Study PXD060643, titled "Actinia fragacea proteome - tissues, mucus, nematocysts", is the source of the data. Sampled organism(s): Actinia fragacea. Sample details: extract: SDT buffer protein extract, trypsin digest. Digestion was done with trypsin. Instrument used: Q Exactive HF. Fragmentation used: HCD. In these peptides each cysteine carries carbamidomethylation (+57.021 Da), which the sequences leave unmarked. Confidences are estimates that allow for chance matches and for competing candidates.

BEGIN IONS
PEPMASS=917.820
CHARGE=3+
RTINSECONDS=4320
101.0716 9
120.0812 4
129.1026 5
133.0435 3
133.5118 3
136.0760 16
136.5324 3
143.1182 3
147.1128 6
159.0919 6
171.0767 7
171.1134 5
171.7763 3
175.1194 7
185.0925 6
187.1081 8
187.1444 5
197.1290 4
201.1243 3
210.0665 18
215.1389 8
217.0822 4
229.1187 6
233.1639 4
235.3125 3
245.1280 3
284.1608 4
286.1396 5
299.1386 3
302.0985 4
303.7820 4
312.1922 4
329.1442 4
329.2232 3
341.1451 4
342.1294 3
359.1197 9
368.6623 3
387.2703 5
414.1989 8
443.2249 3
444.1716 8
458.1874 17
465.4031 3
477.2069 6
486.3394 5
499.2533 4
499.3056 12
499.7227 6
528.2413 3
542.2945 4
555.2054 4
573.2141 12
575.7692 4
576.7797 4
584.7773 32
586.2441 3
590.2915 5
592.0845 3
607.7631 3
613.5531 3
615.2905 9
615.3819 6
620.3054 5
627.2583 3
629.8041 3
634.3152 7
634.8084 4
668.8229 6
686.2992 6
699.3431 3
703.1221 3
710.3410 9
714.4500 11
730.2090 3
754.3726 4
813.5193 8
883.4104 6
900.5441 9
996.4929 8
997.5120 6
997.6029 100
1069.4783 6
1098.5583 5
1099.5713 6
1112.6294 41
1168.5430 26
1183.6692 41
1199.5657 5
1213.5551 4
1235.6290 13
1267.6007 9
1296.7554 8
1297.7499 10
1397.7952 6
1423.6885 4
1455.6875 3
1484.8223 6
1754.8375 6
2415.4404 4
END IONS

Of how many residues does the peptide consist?
26 residues in total.

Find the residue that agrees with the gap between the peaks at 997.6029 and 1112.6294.
The residue mass of aspartate (D) is 115.0269, which matches the gap of 115.0265.

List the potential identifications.
VAQDKPDELGDVSTLADPSVVEVIVR - 99%

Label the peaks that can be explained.
Imm-Q	101.0716
a2	143.1182
b2	171.1134
y1	175.1194
int(PS)	185.0925
int(VS)	187.1081
int(TL-CO)	187.1444
int(TL-H2O)	197.1290
int(VE-CO)	201.1243
int(TL)	215.1389
int(VE)	229.1187
int(PSV)	284.1608
int(LGD)	286.1396
int(PDE)	342.1294
y3	387.2703
b4	414.1989
int(AQDK)	443.2249
y4	486.3394
y9++	499.3056
b5	542.2945
b11-H2O++	575.7692
b11++	584.7773
y5	615.3819
int(PDELGD)	627.2583
b12++	634.3152
b13-H2O++	668.8229
y6	714.4500
b7	754.3726
y7	813.5193
b8	883.4104
y8	900.5441
b9	996.4929
y9	997.6029
y10	1112.6294
b11	1168.5430
y11	1183.6692
b12	1267.6007
y12	1296.7554
y12 isotope	1297.7499
y13	1397.7952
b14	1455.6875
y14	1484.8223
b17	1754.8375